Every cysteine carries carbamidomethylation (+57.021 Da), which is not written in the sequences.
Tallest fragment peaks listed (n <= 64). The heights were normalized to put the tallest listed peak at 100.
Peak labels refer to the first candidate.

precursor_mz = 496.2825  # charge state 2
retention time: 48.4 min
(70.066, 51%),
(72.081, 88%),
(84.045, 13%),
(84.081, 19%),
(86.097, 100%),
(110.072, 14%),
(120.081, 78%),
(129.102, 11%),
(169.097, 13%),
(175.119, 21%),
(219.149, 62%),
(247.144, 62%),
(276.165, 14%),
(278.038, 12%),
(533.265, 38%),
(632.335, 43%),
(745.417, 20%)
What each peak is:
y1 +R	175.119
y2 +T	276.165
y5 +GAE	533.265
y6 +V	632.335
y7 +I	745.417
b2 +VF	247.144
a2	219.149
V immonium	72.081
E-H2O immonium	84.045
L/I immonium	86.097
F immonium	120.081
Plausible peptides:
  VFIVGAETR (almost certain)
Modifications: none
Order taken from the database: V1-F2, G5-E7

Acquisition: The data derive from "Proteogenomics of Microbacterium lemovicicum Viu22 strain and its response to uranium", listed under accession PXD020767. The sample under study is from Microbacterium sp. LEw-1055. Recorded for this sample: strain: Viu22. Digest: trypsin. Data were collected on Q Exactive HF.